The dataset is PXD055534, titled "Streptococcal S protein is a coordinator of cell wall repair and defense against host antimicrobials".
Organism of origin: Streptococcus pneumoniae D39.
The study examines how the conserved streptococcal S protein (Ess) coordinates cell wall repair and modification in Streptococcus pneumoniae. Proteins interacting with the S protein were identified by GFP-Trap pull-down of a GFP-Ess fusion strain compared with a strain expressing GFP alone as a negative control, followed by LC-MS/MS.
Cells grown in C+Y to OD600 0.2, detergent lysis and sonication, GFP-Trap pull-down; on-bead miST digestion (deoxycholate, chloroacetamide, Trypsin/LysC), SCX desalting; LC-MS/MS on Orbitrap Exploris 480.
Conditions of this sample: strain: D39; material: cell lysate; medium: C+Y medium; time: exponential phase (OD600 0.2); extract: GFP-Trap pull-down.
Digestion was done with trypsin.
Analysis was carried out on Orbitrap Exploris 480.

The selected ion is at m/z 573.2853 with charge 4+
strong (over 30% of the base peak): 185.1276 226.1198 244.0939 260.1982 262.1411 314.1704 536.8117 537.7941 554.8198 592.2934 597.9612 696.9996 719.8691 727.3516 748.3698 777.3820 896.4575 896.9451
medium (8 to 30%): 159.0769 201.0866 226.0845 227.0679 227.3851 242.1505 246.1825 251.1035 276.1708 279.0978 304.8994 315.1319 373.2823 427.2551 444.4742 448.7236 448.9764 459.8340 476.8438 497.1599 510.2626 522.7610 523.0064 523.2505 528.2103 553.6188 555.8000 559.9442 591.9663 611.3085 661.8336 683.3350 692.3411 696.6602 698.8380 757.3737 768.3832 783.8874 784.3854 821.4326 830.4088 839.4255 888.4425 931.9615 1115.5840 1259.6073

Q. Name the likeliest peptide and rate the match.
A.
  AIQDAPQLGHGSGPVNHTTFKD | very high, 99%

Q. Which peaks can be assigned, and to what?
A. 597.9612 [y17+++] | 185.1276 [b2] | 262.1411 [y2] | 896.4575 [y17++] | 727.3516 [y14++] | 748.3698 [y6] | 611.3085 [y5] | 510.2626 [y4] | 698.8380 [y13++] | 1259.6073 [y12] | 315.1319 [QDA internal] | 784.3854 [y15++ iso1] | 783.8874 [y15++] | 931.9615 [y18++]

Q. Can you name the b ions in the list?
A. b2.

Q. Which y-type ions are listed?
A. y2, y4, y5, y6, y12, y13, y14, y15, y17 and y18.

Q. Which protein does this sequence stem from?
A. Hydroxymethylpyrimidine/phosphomethylpyrimidine kinase (thiD, A0A0H2ZP09), residues 242 to 263.